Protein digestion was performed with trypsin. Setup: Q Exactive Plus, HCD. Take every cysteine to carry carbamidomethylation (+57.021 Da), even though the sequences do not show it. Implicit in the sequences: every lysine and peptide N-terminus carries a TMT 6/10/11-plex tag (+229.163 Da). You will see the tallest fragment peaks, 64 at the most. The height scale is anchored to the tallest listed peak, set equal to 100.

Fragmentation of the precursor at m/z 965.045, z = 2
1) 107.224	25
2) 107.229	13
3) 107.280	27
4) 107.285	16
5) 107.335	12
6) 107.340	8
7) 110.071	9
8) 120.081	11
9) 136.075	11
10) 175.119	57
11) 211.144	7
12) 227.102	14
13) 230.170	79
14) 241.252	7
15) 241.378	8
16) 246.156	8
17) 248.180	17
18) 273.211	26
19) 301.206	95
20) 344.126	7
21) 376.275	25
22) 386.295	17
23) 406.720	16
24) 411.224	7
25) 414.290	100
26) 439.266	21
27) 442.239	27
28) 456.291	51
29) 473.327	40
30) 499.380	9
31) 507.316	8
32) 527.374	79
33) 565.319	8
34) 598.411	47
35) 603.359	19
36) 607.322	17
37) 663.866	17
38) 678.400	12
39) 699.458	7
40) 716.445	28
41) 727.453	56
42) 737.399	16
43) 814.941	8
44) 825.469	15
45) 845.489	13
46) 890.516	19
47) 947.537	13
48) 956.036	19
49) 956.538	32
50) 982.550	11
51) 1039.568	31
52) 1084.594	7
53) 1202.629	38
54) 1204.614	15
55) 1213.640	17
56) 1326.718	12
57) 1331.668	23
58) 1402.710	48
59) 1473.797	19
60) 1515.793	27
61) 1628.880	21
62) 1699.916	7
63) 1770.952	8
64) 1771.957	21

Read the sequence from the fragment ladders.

With m/z 965.045 and charge 2+, the precursor has a neutral mass of 1928.075 Da.

y-ion ladder, read starting at the C-terminus, from H2O plus a proton (19.018):
y1 175.119: +156.101 = R
y2 246.156: +71.037 = A
y4 456.291: +210.135 = a gap that fits L/I + P (order open)
y5 603.359: +147.068 = F
y6 716.445: +113.086 = L/I
y7 845.489: +129.044 = E
y8 982.550: +137.061 = H
y9 1039.568: +57.018 = G
y10 1202.629: +163.061 = Y
y11 1331.668: +129.039 = E
y12 1402.710: +71.042 = A
y13 1515.793: +113.083 = L/I
y14 1628.880: +113.087 = L/I
The whole peptide (MH+) lies 300.20 above the last y ion, matching A with the terminal +229.16

b series, N-terminal end first, starting from the mass of a proton (1.007):
b1 301.206: +300.199 = A with the terminal +229.16
b2 414.290: +113.084 = L/I
b3 527.374: +113.084 = L/I
b4 598.411: +71.037 = A
b5 727.453: +129.042 = E
b6 890.516: +163.063 = Y
b7 947.537: +57.021 = G
b8 1084.594: +137.057 = H
b9 1213.640: +129.046 = E
b10 1326.718: +113.078 = L/I
b11 1473.797: +147.079 = F

Putting the steps together: ALLAEYGHELF<210.135>AR. This is not a full sequence. Read L as L or I.

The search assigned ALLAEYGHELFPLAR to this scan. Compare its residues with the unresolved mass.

Gap 210.135 -> PL (210.137)
The whole peptide comes to 1928.072 Da, against 1928.075 measured.

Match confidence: 99%
Annotated peaks:
175.119 → y1+
246.156 → y2+
456.291 → y4+
603.359 → y5+
716.445 → y6+
845.489 → y7+
982.550 → y8+
1039.568 → y9+
1202.629 → y10+
1331.668 → y11+
1402.710 → y12+
1515.793 → y13+
1628.880 → y14+
814.941 → y14++
301.206 → b1+
414.290 → b2+
527.374 → b3+
598.411 → b4+
727.453 → b5+
890.516 → b6+
947.537 → b7+
1084.594 → b8+
1213.640 → b9+
607.322 → b9++
1326.718 → b10+
663.866 → b10++
1473.797 → b11+
737.399 → b11++
439.266 → y4-NH3+
273.211 → a1+
386.295 → a2+
499.380 → a3+
699.458 → a5+
956.036 → p-H2O++
211.144 → internal-PL
110.071 → H immonium
120.081 → F immonium
136.075 → Y immonium
230.170 → tag ion
956.538 → p-H2O++ isotope